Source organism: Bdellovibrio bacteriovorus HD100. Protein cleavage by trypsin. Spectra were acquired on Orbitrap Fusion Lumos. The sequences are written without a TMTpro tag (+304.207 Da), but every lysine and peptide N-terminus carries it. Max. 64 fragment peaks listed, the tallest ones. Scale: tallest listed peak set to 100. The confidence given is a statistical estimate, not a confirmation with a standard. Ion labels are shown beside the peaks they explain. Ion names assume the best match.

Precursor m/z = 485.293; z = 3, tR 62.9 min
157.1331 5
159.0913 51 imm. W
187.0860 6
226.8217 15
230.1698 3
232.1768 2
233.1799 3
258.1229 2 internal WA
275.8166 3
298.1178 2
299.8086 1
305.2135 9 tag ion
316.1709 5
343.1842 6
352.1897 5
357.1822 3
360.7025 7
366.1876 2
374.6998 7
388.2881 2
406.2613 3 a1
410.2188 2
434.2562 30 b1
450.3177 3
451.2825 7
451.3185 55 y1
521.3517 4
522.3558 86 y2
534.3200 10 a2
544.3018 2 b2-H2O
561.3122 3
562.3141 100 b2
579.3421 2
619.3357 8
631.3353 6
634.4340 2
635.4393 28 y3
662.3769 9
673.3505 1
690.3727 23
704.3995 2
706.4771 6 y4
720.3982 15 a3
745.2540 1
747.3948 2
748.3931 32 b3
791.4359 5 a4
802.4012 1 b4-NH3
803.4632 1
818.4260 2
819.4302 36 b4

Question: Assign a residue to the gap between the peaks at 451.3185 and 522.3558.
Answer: The observed gap, 71.0373, agrees with the residue mass of alanine (A), 71.0371.

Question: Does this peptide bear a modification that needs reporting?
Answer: The answer is no.

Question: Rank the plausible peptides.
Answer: EQWAIAK - 99%

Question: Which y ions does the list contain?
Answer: y1, y2, y3 and y4.

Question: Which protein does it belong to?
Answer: Protease (Bd2692, Q6MJS6), residues 102 to 108.